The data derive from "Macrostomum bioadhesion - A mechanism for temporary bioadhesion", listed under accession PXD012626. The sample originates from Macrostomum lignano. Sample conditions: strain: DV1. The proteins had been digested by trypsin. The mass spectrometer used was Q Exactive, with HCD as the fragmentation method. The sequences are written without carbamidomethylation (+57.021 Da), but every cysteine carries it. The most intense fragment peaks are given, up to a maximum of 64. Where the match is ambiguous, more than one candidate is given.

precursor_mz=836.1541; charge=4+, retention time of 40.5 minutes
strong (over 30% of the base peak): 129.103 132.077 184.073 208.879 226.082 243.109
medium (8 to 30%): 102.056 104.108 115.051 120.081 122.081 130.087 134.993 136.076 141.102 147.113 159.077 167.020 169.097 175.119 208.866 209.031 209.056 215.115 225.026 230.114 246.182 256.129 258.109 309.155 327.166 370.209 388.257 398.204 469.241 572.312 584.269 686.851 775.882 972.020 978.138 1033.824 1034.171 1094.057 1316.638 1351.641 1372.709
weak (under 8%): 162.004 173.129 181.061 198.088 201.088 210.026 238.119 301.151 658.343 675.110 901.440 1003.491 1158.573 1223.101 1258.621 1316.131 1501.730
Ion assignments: E immonium (102.056), y1-H2O+ (129.103), y1-NH3+ (130.087), y1+ (147.113), a2+ (215.115), b2-NH3+ (226.082), ASA internal (230.114), PAS-H2O internal (238.119), b2+ (243.109), y2+ (246.182), PAS internal (256.129), AAD internal (258.109), ASAA internal (301.151), PASA internal (327.166), GPSK internal (370.209), y4+ (388.257), PASAA internal (398.204), PASAAA internal (469.241), y12++ (658.343), y13++ (686.851), y25+++ (901.440), y18++ (972.020), y9+ (1003.491), y30+++ (1033.824), y20++ (1094.057), y21++ (1158.573), y22++ (1223.101), y23++ (1258.621), y24++ (1316.131), y24++ isotope (1316.638), y25++ (1351.641), y13+ (1372.709), y14+ (1501.730)
Sequence: NQPASAAADAEEEDSKIIEGPSKDELEEAAVK (confidence 90%)
Modified residues: none | Calculated mass: 3340.5794 Da | Error: +2.4 ppm | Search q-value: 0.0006 | Precursor neutral mass: 3340.587 Da | Order taken from the database: N1-Q2, P3-A7, E13-D14, S15-I18, P21-K23, D24-E28